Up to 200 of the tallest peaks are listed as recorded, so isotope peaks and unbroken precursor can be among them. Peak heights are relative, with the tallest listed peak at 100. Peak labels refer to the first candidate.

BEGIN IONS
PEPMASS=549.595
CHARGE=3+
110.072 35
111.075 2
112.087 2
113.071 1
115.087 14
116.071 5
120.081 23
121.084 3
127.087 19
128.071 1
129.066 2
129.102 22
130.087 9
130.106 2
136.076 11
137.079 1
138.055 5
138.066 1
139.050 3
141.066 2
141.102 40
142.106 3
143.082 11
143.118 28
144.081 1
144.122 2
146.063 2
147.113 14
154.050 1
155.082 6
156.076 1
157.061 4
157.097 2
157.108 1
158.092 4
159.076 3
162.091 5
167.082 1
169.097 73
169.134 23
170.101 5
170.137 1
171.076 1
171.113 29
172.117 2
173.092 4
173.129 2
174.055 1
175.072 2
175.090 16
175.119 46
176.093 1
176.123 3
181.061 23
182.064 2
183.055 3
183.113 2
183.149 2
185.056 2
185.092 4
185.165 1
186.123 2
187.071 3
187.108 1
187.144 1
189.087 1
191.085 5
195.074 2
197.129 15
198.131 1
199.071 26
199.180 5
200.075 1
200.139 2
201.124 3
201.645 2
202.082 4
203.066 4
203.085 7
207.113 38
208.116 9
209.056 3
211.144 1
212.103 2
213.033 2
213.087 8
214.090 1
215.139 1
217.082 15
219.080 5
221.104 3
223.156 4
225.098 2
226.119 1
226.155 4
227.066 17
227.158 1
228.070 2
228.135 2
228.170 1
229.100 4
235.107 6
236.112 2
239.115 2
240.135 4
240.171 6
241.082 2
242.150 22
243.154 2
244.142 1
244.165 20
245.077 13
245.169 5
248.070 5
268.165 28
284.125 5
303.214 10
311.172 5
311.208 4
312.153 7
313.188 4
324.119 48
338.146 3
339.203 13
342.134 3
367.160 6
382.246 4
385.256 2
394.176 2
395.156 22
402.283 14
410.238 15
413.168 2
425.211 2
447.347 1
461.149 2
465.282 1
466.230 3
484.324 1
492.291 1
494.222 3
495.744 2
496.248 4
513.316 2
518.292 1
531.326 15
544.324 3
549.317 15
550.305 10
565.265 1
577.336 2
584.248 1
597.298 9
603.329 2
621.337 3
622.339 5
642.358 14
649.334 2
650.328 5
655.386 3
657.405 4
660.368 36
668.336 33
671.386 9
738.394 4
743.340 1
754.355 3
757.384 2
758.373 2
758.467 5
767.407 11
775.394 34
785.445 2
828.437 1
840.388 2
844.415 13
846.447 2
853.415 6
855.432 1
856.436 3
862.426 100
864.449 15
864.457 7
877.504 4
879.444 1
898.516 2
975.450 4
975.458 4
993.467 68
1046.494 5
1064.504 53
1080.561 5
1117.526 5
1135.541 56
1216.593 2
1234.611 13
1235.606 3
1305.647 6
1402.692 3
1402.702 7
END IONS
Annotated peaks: 175.119 (y1) | 303.214 (y2) | 402.283 (y3) | 201.645 (y3^2) | 531.326 (y4) | 660.368 (y5) | 775.394 (y6) | 862.426 (y7) | 993.467 (y8) | 1064.504 (y9) | 1135.541 (y10) | 1234.611 (y11) | 1305.647 (y12) | 1402.702 (y13) | 245.077 (b2) | 413.168 (b4) | 157.108 (y1-18) | 158.092 (y1-17) | 385.256 (y3-17) | 513.316 (y4-18) | 642.358 (y5-18) | 757.384 (y6-18) | 758.373 (y6-17) | 844.415 (y7-18) | 975.458 (y8-18) | 1046.494 (y9-18) | 1117.526 (y10-18) | 1216.593 (y11-18) | 227.066 (b2-18) | 324.119 (b3-18) | 395.156 (b4-18) | 494.222 (b5-18) | 565.265 (b6-18) | 217.082 (a2) | 115.087 (int. AA-28) | 141.102 (int. PA-28) | 143.082 (int. AA) | 143.118 (int. AV-28) | 169.097 (int. PA) | 171.113 (int. AV) | 175.072 (int. SD-28) | 175.090 (int. AM-28) | 185.056 (int. SD-18) | 185.092 (int. DP-28) | 191.085 (int. MS-28) | 203.066 (int. SD) | 203.085 (int. AM) | 213.087 (int. DP) | 219.080 (int. MS) | 228.170 (int. VK) | 242.150 (int. AVA) | 268.165 (int. PAV) | 284.125 (int. DPA) | 313.188 (int. AVAA) | 339.203 (int. PAVA) | 410.238 (int. PAVAA) | 461.149 (int. SDEE) | 112.087 (R-17 immonium) | 142.106 (int. PA-28 13C) | 144.122 (int. AV-28 13C) | 170.101 (int. PA 13C) | 172.117 (int. AV 13C) | 176.093 (int. AM-28 13C) | 176.123 (y1 13C) | 214.090 (int. DP 13C) | 228.070 (b2-18 13C) | 243.154 (int. AVA 13C) | 1235.606 (y11 13C)
Peptide matches:
* EDPAVAAMSDEEVKR: high
PTMs: none | Cleavages seen: 13 of 14 | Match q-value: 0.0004 | Neutral mass: 1645.763 Da

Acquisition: The study's record names Spodoptera frugiperda and Trichoplusia ni. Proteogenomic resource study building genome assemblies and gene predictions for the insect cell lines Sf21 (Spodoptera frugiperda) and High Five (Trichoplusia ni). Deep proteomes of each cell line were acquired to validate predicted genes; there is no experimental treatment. Sample details: strain: Sf21; material: cells; extract: tryptic peptides, high pH reversed-phase prefractionated; method: MaxQuant Andromeda peak list, HCD FTMS. Proteolytic enzyme: trypsin. Peaks come from MaxQuant's processed lists, in which most multiply charged fragments are given as 1+.